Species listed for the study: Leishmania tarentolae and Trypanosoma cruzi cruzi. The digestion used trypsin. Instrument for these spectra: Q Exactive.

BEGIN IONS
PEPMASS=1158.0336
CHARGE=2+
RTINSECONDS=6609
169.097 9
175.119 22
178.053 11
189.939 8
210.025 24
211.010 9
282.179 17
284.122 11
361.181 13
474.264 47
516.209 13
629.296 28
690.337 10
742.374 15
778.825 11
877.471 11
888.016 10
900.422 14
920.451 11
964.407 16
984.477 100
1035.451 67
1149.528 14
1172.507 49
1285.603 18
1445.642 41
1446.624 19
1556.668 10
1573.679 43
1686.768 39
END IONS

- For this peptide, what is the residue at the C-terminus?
  R (arginine).

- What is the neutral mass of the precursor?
  In daltons, 2314.053, from (m/z − 1.00728) × 2.

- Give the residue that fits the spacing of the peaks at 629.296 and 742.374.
  The difference is 113.078, which corresponds to leucine or isoleucine (L/I), residue mass 113.084.

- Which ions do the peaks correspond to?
  PA internal = 169.097, y1 = 175.119, PAL internal = 282.179, DPA internal = 284.122, y3 = 361.181, y4 = 474.264, b5 = 516.209, b6 = 629.296, y6 = 690.337, b7 = 742.374, y13-NH3(2+) = 778.825, y15(2+) = 900.422, y8 = 964.407, y17(2+) = 984.477, y9 = 1035.451, parent-NH3(2+) = 1149.528, y10 = 1172.507, y11 = 1285.603, y12 = 1445.642, y13-NH3 = 1556.668, y13 = 1573.679, y14 = 1686.768

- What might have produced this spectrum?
  MTDPALLQC[+57.0215]LHAC[+57.0215]NTDIGER
Conf.: 99%

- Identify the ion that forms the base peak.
  The peak at m/z 984.477 is assigned to y17(2+), which represents the last 17 residues (PALLQCLHACNTDIGER), charge 2+.

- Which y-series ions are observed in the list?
  y1, y3, y4, y6, y8, y9, y10, y11, y12, y13, y14, y15 and y17.

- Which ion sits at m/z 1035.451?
  The annotation at m/z 1035.451 is y9, which stands for the last 9 residues (ACNTDIGER), charge 1+.

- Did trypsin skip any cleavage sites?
  Count: 0.